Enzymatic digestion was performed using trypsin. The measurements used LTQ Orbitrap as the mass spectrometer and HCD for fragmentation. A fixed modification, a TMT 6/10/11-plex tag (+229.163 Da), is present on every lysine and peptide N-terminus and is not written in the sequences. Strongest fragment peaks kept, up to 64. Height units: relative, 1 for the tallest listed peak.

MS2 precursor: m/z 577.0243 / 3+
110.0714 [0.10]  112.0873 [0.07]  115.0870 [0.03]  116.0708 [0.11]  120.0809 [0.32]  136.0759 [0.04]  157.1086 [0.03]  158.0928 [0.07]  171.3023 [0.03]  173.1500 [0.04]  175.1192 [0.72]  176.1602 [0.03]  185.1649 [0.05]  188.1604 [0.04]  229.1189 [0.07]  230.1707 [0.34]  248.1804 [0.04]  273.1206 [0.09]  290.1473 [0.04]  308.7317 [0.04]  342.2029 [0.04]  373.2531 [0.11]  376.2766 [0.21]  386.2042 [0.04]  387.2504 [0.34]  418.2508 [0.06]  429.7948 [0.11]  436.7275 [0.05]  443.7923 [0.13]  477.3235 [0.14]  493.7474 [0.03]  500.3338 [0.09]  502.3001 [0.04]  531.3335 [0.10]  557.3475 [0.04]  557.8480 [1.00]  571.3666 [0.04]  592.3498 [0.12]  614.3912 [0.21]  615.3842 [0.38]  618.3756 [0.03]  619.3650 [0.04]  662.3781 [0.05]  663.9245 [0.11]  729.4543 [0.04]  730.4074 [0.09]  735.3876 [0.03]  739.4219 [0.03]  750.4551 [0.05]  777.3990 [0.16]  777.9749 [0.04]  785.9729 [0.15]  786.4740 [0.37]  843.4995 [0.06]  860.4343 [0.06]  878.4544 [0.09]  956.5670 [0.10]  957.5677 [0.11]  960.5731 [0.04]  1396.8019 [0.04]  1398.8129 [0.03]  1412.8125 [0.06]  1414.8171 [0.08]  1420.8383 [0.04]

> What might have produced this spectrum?
GKEIIDLVLDR
Confidence: almost certain

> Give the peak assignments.
112.0873 imm(R-NH3)
157.1086 y1-H2O
158.0928 y1-NH3
175.1192 y1
229.1189 int. ID
230.1707 tag ion
273.1206 y2-NH3
290.1473 y2
342.2029 int. IID
386.2042 y3-NH3
387.2504 b3^2+
443.7923 b4^2+
500.3338 b5^2+
502.3001 y4
557.8480 b6^2+
614.3912 b7^2+
615.3842 y5
663.9245 b8^2+
730.4074 y6
777.9749 b10^2+
843.4995 y7